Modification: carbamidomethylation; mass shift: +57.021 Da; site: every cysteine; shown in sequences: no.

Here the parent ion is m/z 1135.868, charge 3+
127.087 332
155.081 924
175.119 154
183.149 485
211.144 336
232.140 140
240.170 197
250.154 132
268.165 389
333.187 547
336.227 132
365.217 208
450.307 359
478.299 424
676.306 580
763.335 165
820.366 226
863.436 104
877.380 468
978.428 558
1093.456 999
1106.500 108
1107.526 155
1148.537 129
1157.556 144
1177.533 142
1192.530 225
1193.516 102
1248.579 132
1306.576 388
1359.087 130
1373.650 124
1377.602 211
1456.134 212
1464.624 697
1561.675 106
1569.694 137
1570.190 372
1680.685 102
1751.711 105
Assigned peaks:
- 127.087: a2
- 155.081: b2
- 175.119: y1
- 183.149: internal PL-CO
- 211.144: internal PL
- 232.140: y2
- 240.170: a3
- 250.154: b3-H2O
- 268.165: b3
- 333.187: y3
- 365.217: b4
- 450.307: a5
- 478.299: b5
- 676.306: y6
- 763.335: y7
- 820.366: y8
- 863.436: b18++
- 877.380: y9
- 978.428: y10
- 1093.456: y11
- 1107.526: b23++
- 1148.537: b24-NH3++
- 1192.530: y12
- 1306.576: y13
- 1373.650: b14
- 1377.602: y14
- 1456.134: y30-NH3++
- 1464.624: y15
- 1569.694: y32++
- 1570.190: y32++ M+1
- 1680.685: y17
ID: GPLPIPDGDLHSSSPALASESANVDTGGSPMDTGR
ID confidence: 0.99
PTMs: none; Calculated mass: 3404.5790 Da; Matched intensity: 90%; Bond coverage: 19 of 34; Protein: Uncharacterized protein (AXG93_1881s1240, A0A176W5B2); Position in protein: 764-798; Protein's organism: Marchantia polymorpha; Residues whose order the peaks leave open: G1-P2, P6-S14, P15-A18, S19-E20, P30-D32

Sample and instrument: Sample from Marchantia polymorpha. Sample conditions: run type: fraction series; material: thallus with rhizoids; pooled conditions: Tak-1, Tak-2, Mpfer-1, Mpmri-1; extract: strong cation exchange fractionation; fraction: SCX fraction 6. Cleavage enzyme: trypsin. Fragmentation was carried out by HCD, with Q Exactive Plus as the instrument.